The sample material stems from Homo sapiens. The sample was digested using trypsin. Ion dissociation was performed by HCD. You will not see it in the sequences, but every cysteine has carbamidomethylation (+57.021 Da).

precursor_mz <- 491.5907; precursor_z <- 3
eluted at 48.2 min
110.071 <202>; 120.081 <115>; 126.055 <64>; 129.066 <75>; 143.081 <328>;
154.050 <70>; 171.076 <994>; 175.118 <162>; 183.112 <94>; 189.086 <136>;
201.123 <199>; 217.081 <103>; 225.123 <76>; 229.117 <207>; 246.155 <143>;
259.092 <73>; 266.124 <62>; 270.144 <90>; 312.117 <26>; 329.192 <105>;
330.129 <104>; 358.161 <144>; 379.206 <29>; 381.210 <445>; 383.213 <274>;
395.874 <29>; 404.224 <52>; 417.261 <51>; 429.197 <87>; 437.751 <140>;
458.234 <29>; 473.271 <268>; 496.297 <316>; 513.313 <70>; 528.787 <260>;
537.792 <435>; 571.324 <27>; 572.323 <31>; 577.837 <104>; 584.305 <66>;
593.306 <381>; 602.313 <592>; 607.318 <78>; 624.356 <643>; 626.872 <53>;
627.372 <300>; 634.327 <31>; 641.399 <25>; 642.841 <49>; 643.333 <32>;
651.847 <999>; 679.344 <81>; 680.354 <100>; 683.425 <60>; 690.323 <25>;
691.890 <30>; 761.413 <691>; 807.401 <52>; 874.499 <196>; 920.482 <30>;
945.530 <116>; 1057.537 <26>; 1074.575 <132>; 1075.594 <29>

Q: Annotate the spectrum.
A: 175.12 -> y1 +R; 246.16 -> y2 +A; 383.21 -> y3 +H; 496.30 -> y4 +L; 624.36 -> y5 +Q; 761.41 -> y6 +H; 381.21 -> y6²⁺; 874.50 -> y7 +L; 437.75 -> y7²⁺; 945.53 -> y8 +A; 473.27 -> y8²⁺; 1074.58 -> y9 +E; 537.79 -> y9²⁺; 602.31 -> y10²⁺ +E; 651.85 -> y11²⁺ +V; 171.08 -> b1 +(+42.01)-Q; 270.14 -> b2 +V; 528.79 -> y9-H2O²⁺; 593.31 -> y10-H2O²⁺; 642.84 -> y11-H2O²⁺; 643.33 -> y11-NH3²⁺; 143.08 -> a1; 201.12 -> int. VE-CO; 229.12 -> int. VE; 259.09 -> int. EE; 266.12 -> int. HQ; 312.12 -> int. EEA-H2O; 330.13 -> int. EEA; 358.16 -> int. VEE; 379.21 -> int. LHQ; 429.20 -> int. VEEA; 110.07 -> H immonium

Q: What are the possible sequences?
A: (+42.01)-QVEEALHQLHAR, probability 99%